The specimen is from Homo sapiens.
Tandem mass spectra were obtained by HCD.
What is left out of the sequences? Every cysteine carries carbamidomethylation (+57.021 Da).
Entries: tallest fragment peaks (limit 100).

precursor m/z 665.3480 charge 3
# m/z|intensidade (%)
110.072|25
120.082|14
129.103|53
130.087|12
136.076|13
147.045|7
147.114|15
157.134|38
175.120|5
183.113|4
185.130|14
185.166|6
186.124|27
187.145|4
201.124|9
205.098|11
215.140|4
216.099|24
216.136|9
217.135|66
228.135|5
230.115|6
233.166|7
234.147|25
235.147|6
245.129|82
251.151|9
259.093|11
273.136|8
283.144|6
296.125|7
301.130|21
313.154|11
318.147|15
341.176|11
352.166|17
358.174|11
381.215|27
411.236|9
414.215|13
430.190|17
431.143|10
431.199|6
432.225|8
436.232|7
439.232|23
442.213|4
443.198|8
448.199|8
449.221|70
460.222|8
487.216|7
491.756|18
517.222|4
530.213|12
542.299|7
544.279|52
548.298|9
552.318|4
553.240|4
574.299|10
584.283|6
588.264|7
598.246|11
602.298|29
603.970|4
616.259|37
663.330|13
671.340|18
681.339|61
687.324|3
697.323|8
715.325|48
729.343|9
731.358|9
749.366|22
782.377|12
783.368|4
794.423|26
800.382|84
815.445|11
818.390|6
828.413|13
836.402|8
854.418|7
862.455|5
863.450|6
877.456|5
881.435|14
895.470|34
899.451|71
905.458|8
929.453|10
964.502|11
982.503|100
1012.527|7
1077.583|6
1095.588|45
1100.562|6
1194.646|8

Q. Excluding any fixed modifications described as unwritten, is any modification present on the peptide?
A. None to report.

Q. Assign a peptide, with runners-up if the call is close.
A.
* ALGKGDEEVISTLHYFSK (prob. 0.99)

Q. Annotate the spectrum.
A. y8 982.50; b8 800.38; b9 899.45; y5 681.34; y1-H2O 129.10; y4 544.28; y9 1095.59; a2 157.13; y7 895.47; int. GK 186.12; y3 381.22; y6 794.42; imm(H) 110.07; y2 234.15; y7-H2O(2+) 439.23; int. HY 301.13; y8(2+) 491.76; b7 671.34; y1 147.11; b9-H2O 881.44; imm(F) 120.08; b2 185.13; int. LHY 414.22; y5-H2O 663.33; imm(Y) 136.08; y1-NH3 130.09; b8-H2O 782.38; y8-H2O 964.50; y5(2+) 341.18; int. EE 259.09; int. GKGD 358.17; int. GDEE 431.14; int. IS 201.12; y2-H2O 216.14; int. LH 251.15; y9(2+) 548.30; y16(2+) 905.46; int. HYF 448.20; int. HY-CO 273.14; b6 542.30; b10 1012.53; y9-H2O 1077.58; y7-H2O 877.46; int. TL-CO 187.15; int. IS-H2O 183.11; int. TL 215.14

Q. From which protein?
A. DCC-interacting protein 13-beta (APPL2, Q8NEU8), residues 74 to 91.